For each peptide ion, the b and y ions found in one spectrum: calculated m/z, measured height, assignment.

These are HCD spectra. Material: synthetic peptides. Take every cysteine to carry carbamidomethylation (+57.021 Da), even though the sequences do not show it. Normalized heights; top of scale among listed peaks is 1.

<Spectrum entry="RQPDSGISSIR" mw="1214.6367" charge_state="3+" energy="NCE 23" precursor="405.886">
<mass>175.119 231.637 249.127 285.167 288.179 288.203 292.643 321.154 375.235 377.696 421.212 462.267 497.247 575.351 584.279 632.373 641.300 719.405 754.384</mass>
<rel>0.03 0.09 0.02 0.09 0.02 0.04 0.02 0.05 0.15 0.01 0.03 1.00 0.08 0.06 0.05 0.05 0.59 0.03 0.06</rel>
<ann>"y1" "y4 2+" "b4 2+" "b2" "y5 2+" "y2" "b5 2+" "b6 2+" "y3" "b7 2+" "b8 2+" "y4" "b4" "y5" "b5" "y6" "b6" "y7" "b7"</ann>
</Spectrum>

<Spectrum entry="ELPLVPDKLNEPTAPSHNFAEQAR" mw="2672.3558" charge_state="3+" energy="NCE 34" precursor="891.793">
<mass>175.119 243.134 252.132 340.187 374.215 453.271 486.736 503.257 530.252 552.339 574.294 578.778 614.297 713.347 721.363 834.890 835.406 955.479 972.465 1012.993 1059.497 1061.519 1156.549 1425.687 1554.729 1668.772 1781.857</mass>
<rel>0.23 0.27 0.07 0.25 0.17 0.09 0.13 0.07 0.08 0.08 0.12 0.20 0.06 0.27 0.25 0.05 0.47 0.18 0.12 0.05 0.15 0.54 1.00 0.65 0.05 0.15 0.06</rel>
<ann>"y1" "b2" "y4 2+" "b3" "y3" "b4" "y8 2+" "y4" "y9 2+" "b5" "y5" "y10 2+" "y11 2+" "y13 2+" "y6" "y15 2+" "y7" "y17 2+" "y8" "y18 2+" "y9" "y19 2+" "y10" "y13" "y14" "y15" "y16"</ann>
</Spectrum>

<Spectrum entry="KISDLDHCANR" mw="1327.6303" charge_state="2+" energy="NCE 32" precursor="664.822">
<mass>175.119 242.186 289.162 329.148 329.218 360.199 386.661 443.203 444.245 500.717 520.230 544.233 557.329 600.775 657.289 672.356 772.315 809.415 885.400 1000.427 1087.458 1154.526 1200.543</mass>
<rel>0.10 0.10 0.04 0.06 0.05 0.07 0.04 0.10 0.13 0.07 0.22 0.65 0.03 0.25 0.85 0.15 0.34 0.04 0.33 0.19 1.00 0.03 0.25</rel>
<ann>"y1" "b2" "y2" "y5 2+" "b3" "y3" "y6 2+" "y7 2+" "b4" "y8 2+" "y4" "y9 2+" "b5" "y10 2+" "y5" "b6" "y6" "b7" "y7" "y8" "y9" "b10" "y10"</ann>
</Spectrum>

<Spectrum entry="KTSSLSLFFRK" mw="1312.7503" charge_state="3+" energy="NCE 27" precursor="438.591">
<mass>147.113 225.645 230.150 299.179 302.669 303.214 355.721 399.237 404.214 450.282 455.779 499.295 517.298 542.811 584.330 593.335 597.351 604.330 710.435 717.414 797.467 910.551 997.583 1084.615</mass>
<rel>0.25 0.05 0.02 0.26 0.04 0.03 0.11 0.13 0.08 0.49 0.05 0.16 0.12 0.37 0.12 0.71 1.00 0.32 0.27 0.19 0.32 0.04 0.05 0.02</rel>
<ann>"y1" "y3 2+" "b2" "y4 2+" "b6 2+" "y2" "y5 2+" "y6 2+" "b4" "y3" "y7 2+" "y8 2+" "b5" "y9 2+" "b10 2+" "y10 2+" "y4" "b6" "y5" "b7" "y6" "y7" "y8" "y9"</ann>
</Spectrum>

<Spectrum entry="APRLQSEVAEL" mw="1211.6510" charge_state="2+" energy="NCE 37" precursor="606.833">
<mass>132.102 261.145 283.674 325.198 327.190 332.182 391.711 438.282 441.246 566.341 653.373 782.416 881.484 952.521 1081.564</mass>
<rel>0.17 0.04 0.02 0.04 0.02 0.02 0.11 0.02 0.04 0.14 0.08 1.00 0.41 0.41 0.17</rel>
<ann>"y1" "y2" "b5 2+" "b3" "b6 2+" "y3" "b7 2+" "b4" "b8 2+" "b5" "b6" "b7" "b8" "b9" "b10"</ann>
</Spectrum>

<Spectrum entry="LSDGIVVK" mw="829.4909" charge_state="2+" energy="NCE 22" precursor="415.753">
<mass>147.113 201.123 246.181 316.150 345.250 373.172 458.334 515.355 585.324 630.382 717.414</mass>
<rel>0.06 0.34 0.06 0.02 0.05 0.02 0.01 0.14 0.01 0.71 1.00</rel>
<ann>"y1" "b2" "y2" "b3" "y3" "b4" "y4" "y5" "b6" "y6" "y7"</ann>
</Spectrum>

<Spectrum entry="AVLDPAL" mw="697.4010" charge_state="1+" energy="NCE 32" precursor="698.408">
<mass>171.113 203.139 284.197 300.192 399.224 415.219 496.277 528.303 567.314</mass>
<rel>0.15 0.04 0.04 1.00 0.12 0.23 0.04 0.04 0.09</rel>
<ann>"b2" "y2" "b3" "y3" "b4" "y4" "b5" "y5" "b6"</ann>
</Spectrum>

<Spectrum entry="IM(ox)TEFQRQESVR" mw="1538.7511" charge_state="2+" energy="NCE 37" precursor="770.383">
<mass>175.119 261.127 274.187 361.219 387.714 451.744 490.262 525.278 589.799 618.321 640.323</mass>
<rel>1.00 0.04 0.10 0.57 0.04 0.04 0.13 0.49 0.28 0.36 0.27</rel>
<ann>"y1" "b2" "y2" "y3" "y6 2+" "y7 2+" "y4" "y8 2+" "y9 2+" "y5" "y10 2+"</ann>
</Spectrum>

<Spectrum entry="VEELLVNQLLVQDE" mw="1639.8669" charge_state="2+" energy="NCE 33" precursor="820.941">
<mass>148.060 229.118 263.087 358.161 391.146 471.245 490.214 584.329 603.298 683.397 716.383 797.440 925.499 958.484 1038.583 1151.667</mass>
<rel>0.68 0.72 1.00 0.96 0.99 0.79 0.37 0.79 0.16 0.46 0.10 0.10 0.56 0.06 0.46 0.13</rel>
<ann>"y1" "b2" "y2" "b3" "y3" "b4" "y4" "b5" "y5" "b6" "y6" "b7" "b8" "y8" "b9" "b10"</ann>
</Spectrum>

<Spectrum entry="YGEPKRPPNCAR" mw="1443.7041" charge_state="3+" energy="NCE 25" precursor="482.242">
<mass>221.092 350.135 548.296 612.817 641.328</mass>
<rel>0.19 0.12 1.00 0.12 0.31</rel>
<ann>"b2" "b3" "y9 2+" "y10 2+" "y11 2+"</ann>
</Spectrum>

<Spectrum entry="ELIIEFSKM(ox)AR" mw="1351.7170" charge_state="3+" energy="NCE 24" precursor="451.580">
<mass>243.134 304.663 356.218 378.197 393.191 442.718 499.260 521.286 555.802 608.318 612.344 755.387 884.429</mass>
<rel>0.09 0.02 0.02 0.15 0.02 0.51 1.00 0.02 0.51 0.05 0.03 0.07 0.05</rel>
<ann>"b2" "y5 2+" "b3" "y6 2+" "y3" "y7 2+" "y8 2+" "y4" "y9 2+" "y5" "y10 2+" "y6" "y7"</ann>
</Spectrum>

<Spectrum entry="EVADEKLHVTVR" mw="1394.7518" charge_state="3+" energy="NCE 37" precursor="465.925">
<mass>175.119 229.118 274.187 306.185 362.727 375.235 426.774 474.303 491.296 548.809 584.328 611.362 724.446 852.541</mass>
<rel>0.61 0.06 0.06 0.23 0.08 0.46 0.21 0.55 0.16 0.18 0.20 1.00 0.63 0.12</rel>
<ann>"y1" "b2" "y2" "y5 2+" "y6 2+" "y3" "y7 2+" "y4" "y8 2+" "y9 2+" "y10 2+" "y5" "y6" "y7"</ann>
</Spectrum>